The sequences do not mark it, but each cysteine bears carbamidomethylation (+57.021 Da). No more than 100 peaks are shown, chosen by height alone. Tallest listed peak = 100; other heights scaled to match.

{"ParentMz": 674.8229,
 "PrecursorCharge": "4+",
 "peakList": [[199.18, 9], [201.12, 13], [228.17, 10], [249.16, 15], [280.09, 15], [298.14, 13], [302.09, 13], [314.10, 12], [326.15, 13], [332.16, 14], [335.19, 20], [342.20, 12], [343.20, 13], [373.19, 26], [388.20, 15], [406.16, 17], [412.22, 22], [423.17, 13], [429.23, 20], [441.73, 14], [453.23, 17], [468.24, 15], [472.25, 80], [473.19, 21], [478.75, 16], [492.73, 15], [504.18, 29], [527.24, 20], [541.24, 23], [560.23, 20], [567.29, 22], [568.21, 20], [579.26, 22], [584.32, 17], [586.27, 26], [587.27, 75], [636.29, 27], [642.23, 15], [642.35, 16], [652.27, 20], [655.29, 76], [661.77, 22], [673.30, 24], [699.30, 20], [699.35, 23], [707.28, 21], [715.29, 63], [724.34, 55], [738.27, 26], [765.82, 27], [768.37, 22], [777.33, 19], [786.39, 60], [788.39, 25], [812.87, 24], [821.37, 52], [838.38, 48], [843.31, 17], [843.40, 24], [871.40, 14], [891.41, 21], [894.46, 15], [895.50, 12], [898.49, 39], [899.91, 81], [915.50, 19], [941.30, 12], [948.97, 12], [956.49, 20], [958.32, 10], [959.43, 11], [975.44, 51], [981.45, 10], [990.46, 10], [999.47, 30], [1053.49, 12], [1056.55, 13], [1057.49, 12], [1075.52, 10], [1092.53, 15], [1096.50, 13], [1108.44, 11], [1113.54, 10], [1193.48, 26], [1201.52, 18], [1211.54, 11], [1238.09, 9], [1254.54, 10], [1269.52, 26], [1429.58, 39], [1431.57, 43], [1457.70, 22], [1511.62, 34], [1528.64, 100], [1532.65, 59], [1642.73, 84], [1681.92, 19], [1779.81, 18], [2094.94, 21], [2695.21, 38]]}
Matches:
  ILEDLDSLGVLVCYMHNHN[Deamidated]HSTK, 98%
Calculated monoisotopic mass: 2695.2734 Da
Precursor mass error: -4.0 ppm
Explained intensity: 39%
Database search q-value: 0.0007
Taxon: Mus musculus
Precursor neutral mass: 2695.262 Da
Labelled peaks:
y3: 335.19
y4: 472.25
y5: 587.27
y6: 724.34
y7: 838.38
y8: 975.44
y10: 1269.52
y11: 1429.58
y11 2+: 715.29
y12: 1528.64
y13 2+: 821.37
y17 2+: 999.47
y19 2+: 1113.54
b5: 584.32
b6: 699.35
b7: 786.39
b9: 956.49
y12-NH3: 1511.62
y13-NH3 2+: 812.87
y15-H2O: 1779.81
y17-H2O 2+: 990.46
y18-H2O: 2094.94
b4-H2O: 453.23
b7-H2O: 768.37
a2: 199.18
int LVC: 373.19
int VCY: 423.17
int EDLD: 473.19

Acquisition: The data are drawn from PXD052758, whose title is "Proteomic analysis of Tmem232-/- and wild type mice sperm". The analysed material came from Mus musculus. Sample details: material: sperm from caudal epididymis; time: 8 weeks old; multiplexed genotypes: Tmem232 knockout and wild type. Digestion was done with trypsin. Acquisition instrument: timsTOF Pro. The software merged each recognised isotope cluster into one peak at charge 1.